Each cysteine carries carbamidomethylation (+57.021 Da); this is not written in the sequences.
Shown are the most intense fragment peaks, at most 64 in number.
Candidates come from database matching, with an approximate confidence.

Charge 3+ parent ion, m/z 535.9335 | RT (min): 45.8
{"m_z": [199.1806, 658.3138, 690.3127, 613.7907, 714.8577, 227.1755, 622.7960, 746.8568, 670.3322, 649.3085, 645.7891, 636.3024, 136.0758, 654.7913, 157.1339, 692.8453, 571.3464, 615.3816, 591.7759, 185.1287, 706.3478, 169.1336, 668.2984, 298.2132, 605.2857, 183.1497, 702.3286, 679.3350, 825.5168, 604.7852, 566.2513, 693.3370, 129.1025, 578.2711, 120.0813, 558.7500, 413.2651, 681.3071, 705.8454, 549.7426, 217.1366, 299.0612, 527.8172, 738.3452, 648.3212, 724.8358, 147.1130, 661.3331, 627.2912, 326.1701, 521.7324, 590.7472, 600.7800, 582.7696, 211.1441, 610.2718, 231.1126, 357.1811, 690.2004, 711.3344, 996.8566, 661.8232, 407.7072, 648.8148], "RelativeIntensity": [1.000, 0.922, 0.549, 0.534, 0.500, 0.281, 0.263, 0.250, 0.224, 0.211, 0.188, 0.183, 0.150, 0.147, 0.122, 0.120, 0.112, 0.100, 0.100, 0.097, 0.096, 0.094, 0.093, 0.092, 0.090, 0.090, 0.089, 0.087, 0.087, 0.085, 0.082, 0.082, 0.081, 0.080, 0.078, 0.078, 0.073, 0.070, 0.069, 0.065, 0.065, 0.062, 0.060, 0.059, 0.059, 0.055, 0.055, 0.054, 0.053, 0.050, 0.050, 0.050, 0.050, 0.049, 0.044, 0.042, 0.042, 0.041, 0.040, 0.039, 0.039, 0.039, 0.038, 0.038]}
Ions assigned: none made
Best match: none found
Measured neutral mass: 1604.779 Da

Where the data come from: Species sampled: Salmo salar. The sample: material: blood serum. The proteins were cleaved with trypsin. Instrument: Q Exactive, HCD.